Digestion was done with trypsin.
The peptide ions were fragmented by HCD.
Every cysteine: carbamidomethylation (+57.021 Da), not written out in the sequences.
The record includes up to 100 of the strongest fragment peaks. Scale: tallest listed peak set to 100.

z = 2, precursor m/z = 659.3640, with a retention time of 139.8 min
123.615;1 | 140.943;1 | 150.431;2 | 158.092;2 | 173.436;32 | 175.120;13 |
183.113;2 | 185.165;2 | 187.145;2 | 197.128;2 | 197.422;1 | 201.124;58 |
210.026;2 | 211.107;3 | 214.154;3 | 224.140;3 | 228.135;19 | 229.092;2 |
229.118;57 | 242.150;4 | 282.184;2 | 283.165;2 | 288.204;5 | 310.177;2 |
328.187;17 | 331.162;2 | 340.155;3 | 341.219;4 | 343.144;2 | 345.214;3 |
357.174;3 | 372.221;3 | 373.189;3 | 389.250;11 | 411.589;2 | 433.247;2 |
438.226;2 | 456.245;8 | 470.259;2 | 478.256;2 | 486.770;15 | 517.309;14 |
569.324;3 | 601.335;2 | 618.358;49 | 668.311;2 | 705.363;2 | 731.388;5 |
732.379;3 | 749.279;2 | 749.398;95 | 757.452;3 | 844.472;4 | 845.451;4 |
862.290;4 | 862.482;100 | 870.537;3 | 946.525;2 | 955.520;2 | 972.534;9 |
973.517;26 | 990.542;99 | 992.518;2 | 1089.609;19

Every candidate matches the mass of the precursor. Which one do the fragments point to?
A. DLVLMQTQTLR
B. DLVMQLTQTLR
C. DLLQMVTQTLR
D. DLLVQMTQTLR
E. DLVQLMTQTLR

The answer is E. Matches (b and y ions) = 9 for A, 9 for B, 8 for C, 9 for D and 13 for E.

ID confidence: 99%
Matched peaks:
175.120 → y1
288.204 → y2
389.250 → y3
517.309 → y4
618.358 → y5
749.398 → y6
862.482 → y7
990.542 → y8
1089.609 → y9
229.118 → b2
328.187 → b3
456.245 → b4
569.324 → b5
158.092 → y1-NH3
372.221 → y3-NH3
601.335 → y5-NH3
731.388 → y6-H2O
732.379 → y6-NH3
844.472 → y7-H2O
845.451 → y7-NH3
972.534 → y8-H2O
973.517 → y8-NH3
486.770 → y8-H2O++
211.107 → b2-H2O
310.177 → b3-H2O
201.124 → a2
214.154 → QL-CO internal
228.135 → VQ internal
242.150 → QL internal
331.162 → TQT internal
341.219 → LVQ internal
373.189 → QLM internal